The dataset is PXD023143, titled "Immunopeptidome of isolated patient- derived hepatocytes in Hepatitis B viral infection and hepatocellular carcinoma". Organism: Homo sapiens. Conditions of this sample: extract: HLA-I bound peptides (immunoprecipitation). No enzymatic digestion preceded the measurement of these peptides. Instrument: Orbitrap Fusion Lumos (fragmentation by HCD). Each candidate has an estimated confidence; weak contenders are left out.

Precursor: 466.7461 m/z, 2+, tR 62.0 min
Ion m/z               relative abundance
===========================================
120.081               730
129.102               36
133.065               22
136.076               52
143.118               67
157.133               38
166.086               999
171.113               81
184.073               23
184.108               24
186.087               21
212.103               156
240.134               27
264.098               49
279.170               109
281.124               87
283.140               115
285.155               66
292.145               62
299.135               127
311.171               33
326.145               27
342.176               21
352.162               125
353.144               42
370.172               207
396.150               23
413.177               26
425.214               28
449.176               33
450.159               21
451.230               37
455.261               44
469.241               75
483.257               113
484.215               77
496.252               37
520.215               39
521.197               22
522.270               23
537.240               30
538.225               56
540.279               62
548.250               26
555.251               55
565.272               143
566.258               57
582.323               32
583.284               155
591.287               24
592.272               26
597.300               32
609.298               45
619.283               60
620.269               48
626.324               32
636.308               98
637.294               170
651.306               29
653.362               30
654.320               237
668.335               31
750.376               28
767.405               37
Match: VANPNSAIF
Match probability: 0.99
Mass error: +1.4 ppm
Matched intensity: 72%
Bond coverage: 6 of 8
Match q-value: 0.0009
Observed mass: 931.478 Da
Peak labels:
y1 166.09
immonium F 120.08
b7 654.32
internal PNSA 370.17
b7-17 637.29
internal NP 212.10
b6 583.28
b6-18 565.27
internal PNS 299.14
internal ANP 283.14
internal PNSAI 483.26
y2 279.17
b7-18 636.31
internal PNS-18 281.12
b2 171.11
a2 143.12
b3 285.16
b6-17 566.26
b5 496.25
b8 767.41
a7 626.32
b8-17 750.38
internal NPN 326.15
internal NPNS 413.18
internal NP-28 184.11
internal AN 186.09